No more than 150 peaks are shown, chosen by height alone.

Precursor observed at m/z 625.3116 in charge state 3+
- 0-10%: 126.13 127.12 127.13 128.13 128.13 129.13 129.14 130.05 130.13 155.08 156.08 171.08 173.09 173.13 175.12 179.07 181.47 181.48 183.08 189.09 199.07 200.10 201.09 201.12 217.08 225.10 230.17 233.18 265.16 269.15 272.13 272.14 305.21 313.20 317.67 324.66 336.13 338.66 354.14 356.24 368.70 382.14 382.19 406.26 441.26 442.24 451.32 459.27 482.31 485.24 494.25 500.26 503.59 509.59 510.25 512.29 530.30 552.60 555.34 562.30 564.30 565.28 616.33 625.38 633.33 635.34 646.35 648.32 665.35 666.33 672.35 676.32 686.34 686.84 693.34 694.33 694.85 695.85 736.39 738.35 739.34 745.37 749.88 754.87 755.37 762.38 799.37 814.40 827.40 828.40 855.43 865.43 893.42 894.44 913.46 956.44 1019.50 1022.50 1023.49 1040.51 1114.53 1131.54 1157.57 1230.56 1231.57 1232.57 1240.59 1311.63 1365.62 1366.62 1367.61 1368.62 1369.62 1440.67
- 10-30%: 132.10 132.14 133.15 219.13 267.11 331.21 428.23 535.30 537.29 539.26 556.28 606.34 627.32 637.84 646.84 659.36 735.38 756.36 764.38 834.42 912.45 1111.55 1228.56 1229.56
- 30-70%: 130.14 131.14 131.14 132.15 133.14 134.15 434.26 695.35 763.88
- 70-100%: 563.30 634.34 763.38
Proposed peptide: [TMTpro]-EEAEAQGVRDHESL
Match probability: 0.99
Molecular formula: C71[13C]7H125N21[15N]2O30
Calculated mass: 1872.9138 Da
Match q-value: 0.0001
Stretches of unproven order: H11-E12, S13-L14
Peaks accounted for: y2 (219.13) | y4 (485.24) | y6 (756.36) | y7 (855.43) | y8 (912.45) | y9 (1040.51) | y10 (1111.55) | y10^2 (556.28) | y11 (1240.59) | y12 (1311.63) | y13 (1440.67) | b1 (434.26) | b2 (563.30) | b3 (634.34) | b4 (763.38) | b5 (834.42) | b7 (1019.50) | b9^2 (637.84) | b10^2 (695.35) | b12^2 (828.40) | y2-18 (201.12) | y6-18 (738.35) | y6-17 (739.34) | y8-18 (894.44) | y9-18 (1022.50) | y9-17 (1023.49) | b3-18 (616.33) | b4-18 (745.37) | b10-18^2 (686.34) | b10-17^2 (686.84) | b11-18^2 (754.87) | a1 (406.26) | a2 (535.30) | a3 (606.34) | a4 (735.38) | int. EA-28 (173.09) | int. EA-18 (183.08) | int. ES-28 (189.09) | int. ES-18 (199.07) | int. AQ (200.10) | int. EA (201.09) | int. ES (217.08) | int. HE (267.11) | int. RD (272.14) | int. GVR (313.20) | int. HES-18 (336.13) | int. HES (354.14) | int. DHE (382.14) | int. GVRD (428.23) | int. QGVR (441.26) | tag ion (305.21) | tag reporter (126.13) | tag reporter (127.12) | tag reporter (127.13) | tag reporter (128.13) | tag reporter (128.13) | tag reporter (129.13) | tag reporter (129.14) | tag reporter (130.13) | tag reporter (130.14) | tag reporter (131.14) | tag reporter (131.14) | tag reporter (132.14) | tag reporter (132.15) | tag reporter (133.14) | tag reporter (133.15) | tag reporter (134.15) | b2 isotope (564.30) | b3 isotope (635.34) | b10^2 isotope (695.85) | a4 isotope (736.39) | b11-18^2 isotope (755.37) | b4 isotope (764.38) | y8 isotope (913.46)

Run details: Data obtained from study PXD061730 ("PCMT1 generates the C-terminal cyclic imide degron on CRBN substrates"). Organisms in this study: Homo sapiens and Mus musculus. Sample conditions: run type: fraction series; material: hippocampus; tmt channels: wild type and Crbn knockout mice (4 each); fraction: 14. The digesting enzyme was trypsin. Mass spectrometer: Orbitrap Eclipse. Fragmentation method: HCD.